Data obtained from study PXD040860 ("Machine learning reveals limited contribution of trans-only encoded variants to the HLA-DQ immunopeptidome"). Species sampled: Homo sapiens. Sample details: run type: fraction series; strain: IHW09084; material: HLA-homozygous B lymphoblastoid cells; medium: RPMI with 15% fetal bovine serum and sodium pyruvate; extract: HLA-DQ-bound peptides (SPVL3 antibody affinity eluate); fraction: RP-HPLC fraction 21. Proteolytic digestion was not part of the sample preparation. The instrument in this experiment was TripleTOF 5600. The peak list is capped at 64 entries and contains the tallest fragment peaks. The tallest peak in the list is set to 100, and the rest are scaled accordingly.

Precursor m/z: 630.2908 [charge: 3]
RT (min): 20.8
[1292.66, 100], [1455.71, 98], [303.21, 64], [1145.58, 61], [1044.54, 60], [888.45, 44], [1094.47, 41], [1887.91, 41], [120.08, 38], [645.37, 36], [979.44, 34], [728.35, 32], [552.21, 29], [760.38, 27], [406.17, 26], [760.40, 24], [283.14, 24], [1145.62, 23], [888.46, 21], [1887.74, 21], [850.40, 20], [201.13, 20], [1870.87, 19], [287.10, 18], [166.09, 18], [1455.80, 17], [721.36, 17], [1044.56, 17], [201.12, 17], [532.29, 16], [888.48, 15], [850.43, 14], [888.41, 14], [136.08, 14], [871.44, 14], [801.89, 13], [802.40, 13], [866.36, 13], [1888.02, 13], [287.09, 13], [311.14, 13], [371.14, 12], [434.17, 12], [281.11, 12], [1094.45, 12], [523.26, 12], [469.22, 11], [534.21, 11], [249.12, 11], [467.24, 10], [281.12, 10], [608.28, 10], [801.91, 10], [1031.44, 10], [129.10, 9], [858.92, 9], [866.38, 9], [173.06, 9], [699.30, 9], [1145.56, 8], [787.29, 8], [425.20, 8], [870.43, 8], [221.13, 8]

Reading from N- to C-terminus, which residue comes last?
That is arginine (R).

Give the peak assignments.
136.08 = Y immonium; 173.06 = b2; 249.12 = int FT; 283.14 = int FY-CO; 287.10 = b3; 303.21 = y2; 311.14 = int FY; 406.17 = a4; 434.17 = b4; 532.29 = y4; 645.37 = y5; 760.40 = y6; 801.91 = y13++; 802.40 = y13++ isotope; 850.40 = y14-NH3++; 858.92 = y14++; 870.43 = y7-H2O; 871.44 = y7-NH3; 888.45 = y7; 1044.54 = y9; 1145.58 = y10; 1292.66 = y11; 1455.71 = y12

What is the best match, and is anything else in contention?
- GDNFYFTGVQDINDKR (strong)

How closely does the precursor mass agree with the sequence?
That is an error of -13.0 ppm, since the calculated m/z is 630.2990.

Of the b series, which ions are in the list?
b2, b3 and b4.